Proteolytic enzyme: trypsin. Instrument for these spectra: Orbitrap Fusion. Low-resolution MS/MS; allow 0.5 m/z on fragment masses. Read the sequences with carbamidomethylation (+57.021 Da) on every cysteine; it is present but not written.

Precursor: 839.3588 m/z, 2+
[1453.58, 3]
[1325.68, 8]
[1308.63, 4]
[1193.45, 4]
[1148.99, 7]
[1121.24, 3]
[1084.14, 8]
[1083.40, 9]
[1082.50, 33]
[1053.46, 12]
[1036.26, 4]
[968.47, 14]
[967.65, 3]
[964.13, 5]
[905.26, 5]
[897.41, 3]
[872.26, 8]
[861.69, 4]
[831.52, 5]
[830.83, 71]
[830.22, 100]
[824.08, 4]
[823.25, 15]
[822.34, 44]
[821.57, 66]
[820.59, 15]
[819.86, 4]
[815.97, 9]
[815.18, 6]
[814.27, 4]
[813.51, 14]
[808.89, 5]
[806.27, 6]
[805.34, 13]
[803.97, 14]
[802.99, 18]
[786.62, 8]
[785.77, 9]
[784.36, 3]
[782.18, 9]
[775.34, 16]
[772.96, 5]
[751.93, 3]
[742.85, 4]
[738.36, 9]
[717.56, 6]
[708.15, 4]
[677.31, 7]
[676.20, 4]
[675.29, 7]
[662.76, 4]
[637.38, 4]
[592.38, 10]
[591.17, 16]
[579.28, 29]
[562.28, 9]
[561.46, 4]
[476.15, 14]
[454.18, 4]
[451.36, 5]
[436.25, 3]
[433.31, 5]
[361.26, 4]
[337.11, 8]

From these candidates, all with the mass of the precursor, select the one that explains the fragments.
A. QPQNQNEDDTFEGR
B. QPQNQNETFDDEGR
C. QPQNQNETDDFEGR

The answer is B.

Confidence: high, 99%
Marked peaks:
- precursor-H2O²⁺, 830.22
- y9, 1082.50
- b5-NH3, 579.28
- y5, 591.17
- y13²⁺, 775.34
- y8, 968.47
- y4, 476.15
- y6, 738.36
- y9+i, 1083.40
- b3-NH3, 337.11
- b4-NH3, 451.36
- y10-NH3, 1193.45
- y3, 361.26
- y11²⁺, 662.76